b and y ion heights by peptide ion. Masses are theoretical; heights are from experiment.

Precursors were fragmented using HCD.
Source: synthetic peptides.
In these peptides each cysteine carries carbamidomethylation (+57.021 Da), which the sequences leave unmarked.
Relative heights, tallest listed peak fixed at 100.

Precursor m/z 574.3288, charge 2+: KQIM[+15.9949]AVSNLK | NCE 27
(147.113 51) [y1+]
(257.161 22) [b2+]
(260.197 22) [y2+]
(344.197 4) [b6++]
(370.245 27) [b3+]
(374.240 12) [y3+]
(387.713 2) [b7++]
(389.710 3) [y7++]
(444.734 5) [b8++]
(446.252 5) [y8++]
(461.272 52) [y4+]
(501.276 46) [b9++]
(510.281 28) [y9++]
(517.280 8) [b4+]
(560.340 22) [y5+]
(588.317 13) [b5+]
(631.377 37) [y6+]
(687.386 30) [b6+]
(774.418 10) [b7+]
(778.413 51) [y7+]
(888.461 43) [b8+]
(891.497 100) [y8+]
(1001.545 42) [b9+]
(1019.555 69) [y9+]

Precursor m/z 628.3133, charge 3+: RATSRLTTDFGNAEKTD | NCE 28
(134.045 2) [y1+]
(235.092 15) [y2+]
(286.667 1) [b5++]
(363.187 12) [y3+]
(444.257 1) [b8++]
(492.230 2) [y4+]
(501.770 30) [b9++]
(575.304 4) [b10++]
(603.815 3) [b11++]
(660.836 15) [b12++]
(696.355 27) [b13++]
(734.332 1) [y7+]
(760.876 100) [b14++]
(824.924 38) [b15++]
(881.400 6) [y8+]

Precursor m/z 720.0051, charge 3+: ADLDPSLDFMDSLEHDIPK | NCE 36
(147.113 21) [y1+]
(187.071 56) [b2+]
(244.166 100) [y2+]
(300.155 16) [b3+]
(357.250 12) [y3+]
(415.182 13) [b4+]
(472.277 6) [y4+]
(592.784 3) [y10++]
(609.336 19) [y5+]
(666.319 7) [y11++]
(723.832 8) [y12++]
(738.378 15) [y6+]
(780.374 3) [y13++]
(823.890 6) [y14++]
(851.462 6) [y7+]
(872.417 9) [y15++]
(938.494 18) [y8+]
(1053.521 27) [y9+]
(1184.562 22) [y10+]
(1331.630 14) [y11+]
(1446.657 17) [y12+]
(1646.773 2) [y14+]

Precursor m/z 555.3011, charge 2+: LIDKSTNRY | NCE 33
(182.081 18) [y1+]
(227.175 12) [b2+]
(342.202 7) [b3+]
(384.704 13) [y6++]
(442.217 29) [y7++]
(498.759 30) [y8++]
(553.273 16) [y4+]
(640.305 72) [y5+]
(768.400 37) [y6+]
(883.427 100) [y7+]

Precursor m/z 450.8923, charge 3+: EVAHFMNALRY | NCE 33
(182.081 13) [y1+]
(229.118 4) [b2+]
(338.182 14) [y2+]
(451.266 100) [y3+]
(522.303 20) [y4+]
(526.261 4) [y8++]
(585.298 3) [b10++]
(636.346 18) [y5+]
(767.387 6) [y6+]
(914.455 7) [y7+]

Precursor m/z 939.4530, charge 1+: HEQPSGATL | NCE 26
(267.109 24) [b2+]
(395.167 80) [b3+]
(545.293 100) [y6+]
(673.352 29) [y7+]
(707.311 62) [b7+]
(808.358 24) [b8+]

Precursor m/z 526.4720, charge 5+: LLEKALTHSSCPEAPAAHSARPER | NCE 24
(175.119 1) [y1+]
(227.175 3) [b2+]
(284.819 1) [y7+++]
(356.218 1) [b3+]
(358.196 1) [y6++]
(364.528 58) [y10+++]
(388.207 6) [y11+++]
(414.217 2) [b11+++]
(426.725 3) [y7++]
(431.222 5) [y12+++]
(462.244 6) [y8++]
(463.573 4) [y13+++]
(489.582 10) [b13+++]
(497.762 9) [y9++]
(513.261 4) [b14+++]
(516.916 2) [y14+++]
(540.806 1) [b10++]
(546.289 100) [y10++]
(569.291 1) [b16+++]
(581.807 22) [y11++]
(620.821 39) [b11++]
(646.329 2) [y12++]
(694.855 3) [y13++]
(733.869 23) [b13++]
(769.388 15) [b14++]